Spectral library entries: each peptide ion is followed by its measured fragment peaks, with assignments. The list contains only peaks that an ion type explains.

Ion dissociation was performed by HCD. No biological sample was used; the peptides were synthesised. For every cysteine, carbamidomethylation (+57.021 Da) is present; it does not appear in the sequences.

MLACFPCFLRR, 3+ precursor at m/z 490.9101
104.05, 2% (imm(M)); 120.08, 6% (imm(F)); 175.12, 8% (y(1)); 204.08, 1% (AC-CO internal); 217.14, 44% (a(2));
232.07, 8% (AC internal); 245.13, 9% (b(2)); 280.11, 4% (CF-CO internal); 308.11, 1% (CF internal); 316.17, 2% (b(3));
345.16, 2% (LAC internal); 416.22, 4% (y(6)-NH3²⁺); 424.73, 13% (y(6)²⁺); 498.27, 10% (y(7)²⁺); 569.77, 2% (y(8)-NH3²⁺);
578.28, 26% (y(8)²⁺); 605.29, 2% (y(9)-NH3²⁺); 613.80, 100% (y(9)²⁺); 670.34, 38% (y(10)²⁺); 734.38, 2% (y(5)-NH3);
831.43, 12% (y(6)-NH3); 848.45, 4% (y(6)); 978.49, 3% (y(7)-NH3)
Assignment confidence: 99%

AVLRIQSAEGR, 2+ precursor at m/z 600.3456
112.09, 13% (imm(R-NH3)); 143.12, 50% (a(2)); 158.09, 24% (y(1)-NH3); 171.11, 37% (b(2)); 175.12, 34% (y(1));
215.11, 19% (y(2)-NH3); 232.14, 100% (y(2)); 423.27, 14% (b(4)-NH3); 432.22, 8% (y(4)); 440.30, 20% (b(4));
450.24, 11% (y(8)-NH3²⁺); 458.75, 8% (y(8)²⁺); 506.78, 8% (y(9)-NH3²⁺); 515.30, 7% (y(9)²⁺); 519.25, 26% (y(5));
591.34, 17% (parent-H2O²⁺); 591.84, 21% (parent-NH3²⁺); 630.29, 10% (y(6)-NH3); 647.31, 39% (y(6)); 681.44, 12% (b(6));
760.39, 58% (y(7)); 768.48, 12% (b(7)); 811.52, 18% (a(8)); 839.51, 21% (b(8)); 899.47, 35% (y(8)-NH3);
940.56, 33% (a(9)); 968.55, 60% (b(9)); 997.58, 9% (a(10)); 1012.55, 39% (y(9)-NH3); 1025.57, 16% (b(10))
Assignment confidence: 99%